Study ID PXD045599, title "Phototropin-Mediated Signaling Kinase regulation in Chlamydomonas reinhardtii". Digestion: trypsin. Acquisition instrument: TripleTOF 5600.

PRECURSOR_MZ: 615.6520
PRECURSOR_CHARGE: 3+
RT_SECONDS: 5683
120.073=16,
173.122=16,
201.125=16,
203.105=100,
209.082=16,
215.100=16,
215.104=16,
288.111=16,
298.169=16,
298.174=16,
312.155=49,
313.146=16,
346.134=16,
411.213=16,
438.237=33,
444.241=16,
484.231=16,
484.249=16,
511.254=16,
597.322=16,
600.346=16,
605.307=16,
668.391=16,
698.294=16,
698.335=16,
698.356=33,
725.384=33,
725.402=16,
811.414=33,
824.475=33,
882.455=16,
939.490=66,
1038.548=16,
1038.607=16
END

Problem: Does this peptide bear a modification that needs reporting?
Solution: No, there is none to report.

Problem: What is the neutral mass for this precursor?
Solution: The m/z less the proton mass (1.00728), all multiplied by 3, is 1843.934 Da.

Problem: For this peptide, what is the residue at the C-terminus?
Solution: Serine (S).

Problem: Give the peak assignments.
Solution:
201.125 → int. VT
203.105 → y2
215.104 → b2
298.174 → int. PVT
312.155 → b3
313.146 → y3-H2O
444.241 → y4
597.322 → int. PVTGEI
698.335 → b7
811.414 → b8
882.455 → b9
939.490 → b10
1038.548 → b11

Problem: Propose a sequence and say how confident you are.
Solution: VDPVTGEIAGVFESIQPS (99%)